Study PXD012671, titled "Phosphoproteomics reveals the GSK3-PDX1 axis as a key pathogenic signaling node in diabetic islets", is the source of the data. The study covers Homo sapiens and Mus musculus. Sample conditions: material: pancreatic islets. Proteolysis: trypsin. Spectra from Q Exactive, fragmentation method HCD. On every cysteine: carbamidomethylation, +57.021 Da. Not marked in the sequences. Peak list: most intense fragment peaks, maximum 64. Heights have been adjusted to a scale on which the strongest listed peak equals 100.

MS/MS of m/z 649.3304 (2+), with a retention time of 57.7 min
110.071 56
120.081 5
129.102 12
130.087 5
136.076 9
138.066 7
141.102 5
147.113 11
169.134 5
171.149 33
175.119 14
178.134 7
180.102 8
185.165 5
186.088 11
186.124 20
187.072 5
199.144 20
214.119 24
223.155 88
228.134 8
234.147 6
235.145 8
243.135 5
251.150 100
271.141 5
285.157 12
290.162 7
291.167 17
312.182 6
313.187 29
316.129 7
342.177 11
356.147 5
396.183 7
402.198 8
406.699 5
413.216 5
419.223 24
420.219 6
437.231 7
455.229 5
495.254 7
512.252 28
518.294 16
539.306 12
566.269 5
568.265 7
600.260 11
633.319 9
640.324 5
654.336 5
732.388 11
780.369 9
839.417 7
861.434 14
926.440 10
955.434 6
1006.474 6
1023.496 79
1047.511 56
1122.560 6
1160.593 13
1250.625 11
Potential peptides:
  HLWEVDVQGSK (99%)
Modified residues: none
Elemental formula: C58H88N16O18
Calculated monoisotopic mass: 1296.6463 Da
Mass error: -0.0 ppm
Observed mass: 1296.646 Da
Order not shown by the fragments: none
Explained peaks:
* 147.11 = y1
* 234.15 = y2
* 291.17 = y3
* 419.22 = y4
* 518.29 = y5
* 633.32 = y6
* 732.39 = y7
* 861.43 = y8
* 1047.51 = y9
* 1160.59 = y10
* 251.15 = b2
* 437.23 = b3
* 566.27 = b4
* 780.37 = b6
* 129.10 = y1-H2O
* 130.09 = y1-NH3
* 402.20 = y4-NH3
* 223.16 = a2
* 640.32 = precursor-H2O²⁺
* 186.09 = internal QG
* 228.13 = internal VQ
* 285.16 = internal VQG
* 316.13 = internal WE
* 110.07 = imm(H)
Likely interfering peptide: VVNVANVGAVPSGQDNIHR, 3+, precursor 649.35. Ions: y1 175.12, b2 199.14, b3 313.19, y4 539.31, y5 654.34, y7 839.42, y8 926.44, y9 1023.50, y10 1122.56, y12 1250.63